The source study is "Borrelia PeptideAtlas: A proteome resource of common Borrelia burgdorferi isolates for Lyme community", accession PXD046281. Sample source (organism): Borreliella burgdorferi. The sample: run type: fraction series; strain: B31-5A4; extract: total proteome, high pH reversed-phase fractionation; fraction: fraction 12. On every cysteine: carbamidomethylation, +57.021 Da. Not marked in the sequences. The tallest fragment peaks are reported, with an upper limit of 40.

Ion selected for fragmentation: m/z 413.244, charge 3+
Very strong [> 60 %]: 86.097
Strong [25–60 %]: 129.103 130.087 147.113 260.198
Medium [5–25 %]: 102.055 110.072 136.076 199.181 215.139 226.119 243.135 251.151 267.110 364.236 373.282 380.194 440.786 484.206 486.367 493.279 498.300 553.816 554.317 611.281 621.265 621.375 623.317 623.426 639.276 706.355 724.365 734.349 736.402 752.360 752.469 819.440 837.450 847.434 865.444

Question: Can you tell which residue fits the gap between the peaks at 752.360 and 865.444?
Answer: The match is leucine or isoleucine (L/I): gap 113.084, residue mass 113.084.

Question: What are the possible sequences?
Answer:
#1 IEN[Deamidated]KEHLILK, probability 99%

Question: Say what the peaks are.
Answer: 86.097 immonium L/I | 102.055 immonium E | 110.072 immonium H | 129.103 y1-H2O | 130.087 y1-NH3 | 147.113 y1 | 215.139 a2 | 243.135 b2 | 251.151 internal HL | 260.198 y2 | 267.110 internal EH | 364.236 internal HLI | 373.282 y3 | 380.194 internal EHL | 440.786 y7 2+ | 486.367 y4 | 493.279 internal EHLI | 498.300 y8 2+ | 553.816 y9-H2O 2+ | 554.317 y9-H2O 2+ 13C | 623.426 y5 | 724.365 a6 | 734.349 b6-H2O | 752.360 b6 | 752.469 y6 | 837.450 a7 | 847.434 b7-H2O | 865.444 b7

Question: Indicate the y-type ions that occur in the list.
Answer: y1, y2, y3, y4, y5, y6, y7 and y8.

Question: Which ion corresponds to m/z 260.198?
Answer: The peak at m/z 260.198 is assigned to y2, which represents the last 2 residues (LK), charge 1+.